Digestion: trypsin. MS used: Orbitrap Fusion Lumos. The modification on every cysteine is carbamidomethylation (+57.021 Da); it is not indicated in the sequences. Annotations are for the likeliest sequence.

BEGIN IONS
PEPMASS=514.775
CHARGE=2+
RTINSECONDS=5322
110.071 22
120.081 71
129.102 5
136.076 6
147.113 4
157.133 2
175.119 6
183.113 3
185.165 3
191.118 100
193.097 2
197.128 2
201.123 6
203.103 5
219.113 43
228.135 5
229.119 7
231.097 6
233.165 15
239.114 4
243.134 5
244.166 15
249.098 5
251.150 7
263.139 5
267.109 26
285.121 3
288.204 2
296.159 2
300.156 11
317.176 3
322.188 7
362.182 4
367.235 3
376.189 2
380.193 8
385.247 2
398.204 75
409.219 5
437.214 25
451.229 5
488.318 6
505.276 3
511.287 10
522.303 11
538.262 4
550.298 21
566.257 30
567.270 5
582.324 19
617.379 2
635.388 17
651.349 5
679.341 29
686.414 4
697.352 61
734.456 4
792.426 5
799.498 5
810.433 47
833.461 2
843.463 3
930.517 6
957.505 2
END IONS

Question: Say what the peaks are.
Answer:
y3 398.204
y4 511.287
y5 582.324
y6 697.352
y7 810.433
y8 957.505
b2 219.113
y2-H2O 243.134
y3-H2O 380.193
y6-H2O 679.341
y7-H2O 792.426
a2 191.118
ID-CO internal 201.123
ID internal 229.119
HE-CO internal 239.114
HE-H2O internal 249.098
IH internal 251.150
HE internal 267.109
IDA internal 300.156
AIH internal 322.188
FID internal 376.189
DAIH internal 437.214
AIHE internal 451.229
imm. H 110.071
imm. F 120.081

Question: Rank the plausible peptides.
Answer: AFIDAIHEL (confidence 99%)

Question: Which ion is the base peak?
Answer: That's a2 at m/z 191.118, in other words the first 2 residues (AF), charge 1+, minus CO.

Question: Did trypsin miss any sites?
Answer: No, none.

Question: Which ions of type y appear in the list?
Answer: y3, y4, y5, y6, y7 and y8.